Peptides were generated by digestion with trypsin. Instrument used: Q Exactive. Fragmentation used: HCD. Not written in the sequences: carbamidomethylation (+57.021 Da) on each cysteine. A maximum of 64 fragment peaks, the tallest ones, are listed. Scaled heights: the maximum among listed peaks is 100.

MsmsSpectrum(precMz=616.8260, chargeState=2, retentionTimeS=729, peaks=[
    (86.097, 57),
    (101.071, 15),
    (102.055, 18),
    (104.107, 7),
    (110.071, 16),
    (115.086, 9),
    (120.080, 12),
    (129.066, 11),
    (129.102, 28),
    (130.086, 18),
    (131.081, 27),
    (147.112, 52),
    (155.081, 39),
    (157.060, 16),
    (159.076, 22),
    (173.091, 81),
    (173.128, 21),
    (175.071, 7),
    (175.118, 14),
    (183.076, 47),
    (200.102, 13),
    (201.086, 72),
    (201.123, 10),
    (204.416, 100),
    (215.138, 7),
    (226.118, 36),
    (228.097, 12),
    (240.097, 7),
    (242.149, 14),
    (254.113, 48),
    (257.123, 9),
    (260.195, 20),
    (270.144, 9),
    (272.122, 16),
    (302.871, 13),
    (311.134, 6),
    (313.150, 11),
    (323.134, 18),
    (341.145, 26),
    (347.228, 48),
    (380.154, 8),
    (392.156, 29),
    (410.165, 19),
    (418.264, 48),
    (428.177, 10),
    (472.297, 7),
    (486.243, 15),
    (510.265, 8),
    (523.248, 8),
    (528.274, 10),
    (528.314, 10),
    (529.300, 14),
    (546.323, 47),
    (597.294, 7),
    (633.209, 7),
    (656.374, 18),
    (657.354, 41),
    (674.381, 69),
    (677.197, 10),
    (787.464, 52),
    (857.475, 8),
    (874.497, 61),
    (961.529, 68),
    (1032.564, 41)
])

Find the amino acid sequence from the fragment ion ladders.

Precursor neutral mass is 1231.637 Da (m/z 616.8260, charge state 2+).

y series, read from the C-terminus, beginning at water plus a proton (19.018):
y1 147.112: +128.094 = K
y2 260.195: +113.083 = L/I
y3 347.228: +87.033 = S
y4 418.264: +71.036 = A
y5 546.323: +128.059 = Q
y6 674.381: +128.058 = Q
y7 787.464: +113.083 = L/I
y8 874.497: +87.033 = S
y9 961.529: +87.032 = S
y10 1032.564: +71.035 = A
The gap from the last y ion to the whole peptide (MH+) is 200.08, which corresponds to a gap (could be A + E, in either order)

b ions in order from the N-terminus, measured from a proton (1.007):
b2 201.086: +200.079 = a gap (could be A + E, in either order)
b3 272.122: +71.036 = A

Partial sequence: [gap 200.079]ASSLQQASLK. Read L as L or I.

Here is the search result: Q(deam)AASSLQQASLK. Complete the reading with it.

Q(deam)A weighs 200.080, for the gap of 200.079.
The whole peptide comes to 1231.641 Da, against 1231.637 measured.

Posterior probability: 99%
Fragment annotation: [(147.112, "y1"), (260.195, "y2"), (347.228, "y3"), (418.264, "y4"), (546.323, "y5"), (674.381, "y6"), (787.464, "y7"), (874.497, "y8"), (961.529, "y9"), (1032.564, "y10"), (201.086, "b2"), (272.122, "b3"), (129.102, "y1-H2O"), (130.086, "y1-NH3"), (528.314, "y5-H2O"), (529.300, "y5-NH3"), (656.374, "y6-H2O"), (657.354, "y6-NH3"), (857.475, "y8-NH3"), (183.076, "b2-H2O"), (254.113, "b3-H2O"), (341.145, "b4-H2O"), (428.177, "b5-H2O"), (102.055, "a1"), (173.091, "a2"), (131.081, "internal AS-CO"), (157.060, "internal SS-H2O"), (159.076, "internal AS"), (173.128, "internal SL-CO"), (175.071, "internal SS"), (200.102, "internal QA"), (201.123, "internal SL"), (242.149, "internal LQ"), (257.123, "internal QQ"), (86.097, "immonium L/I"), (101.071, "immonium Q")]